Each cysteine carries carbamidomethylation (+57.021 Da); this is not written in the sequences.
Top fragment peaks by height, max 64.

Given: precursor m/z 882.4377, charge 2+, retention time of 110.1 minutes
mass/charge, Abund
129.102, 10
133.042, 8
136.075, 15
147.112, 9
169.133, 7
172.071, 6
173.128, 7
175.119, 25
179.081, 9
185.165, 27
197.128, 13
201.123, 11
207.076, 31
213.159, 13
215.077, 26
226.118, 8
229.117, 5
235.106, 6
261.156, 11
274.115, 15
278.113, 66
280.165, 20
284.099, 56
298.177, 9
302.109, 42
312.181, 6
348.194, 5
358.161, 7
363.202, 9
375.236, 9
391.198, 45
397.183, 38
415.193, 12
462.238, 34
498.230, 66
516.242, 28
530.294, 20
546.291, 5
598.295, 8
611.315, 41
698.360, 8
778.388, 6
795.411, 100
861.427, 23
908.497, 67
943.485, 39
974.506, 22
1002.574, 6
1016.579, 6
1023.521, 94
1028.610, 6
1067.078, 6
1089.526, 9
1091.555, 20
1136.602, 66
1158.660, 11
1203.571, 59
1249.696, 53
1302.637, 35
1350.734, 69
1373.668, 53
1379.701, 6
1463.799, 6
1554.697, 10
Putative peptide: (+43.01)-YAIAVNDLGTEYVHR
Probability correct: 85%
Other candidates: none close
Chemical formula: C78H118N22O25
Monoisotopic mass: 1762.8638 Da
Precursor mass error: -1.7 ppm
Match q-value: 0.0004
Protein: Glutaminase kidney isoform, mitochondrial (Gls, P13264)
Species: Rattus norvegicus
Neutral mass: 1762.861 Da
Peak labels: {"278.11": "b2", "1203.57": "y10", "1373.67": "y12", "391.20": "b3", "1302.64": "y11", "462.24": "b4", "207.08": "b1", "175.12": "y1", "861.43": "y7", "974.51": "y8", "136.08": "imm Y", "363.20": "a3", "1089.53": "y9", "179.08": "a1", "312.18": "y2"}

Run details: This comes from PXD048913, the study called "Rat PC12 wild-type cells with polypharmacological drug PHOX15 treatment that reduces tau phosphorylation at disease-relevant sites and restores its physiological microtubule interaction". Biological source: Rattus norvegicus. The peptides result from digestion with trypsin. For these measurements the instrument was Q Exactive.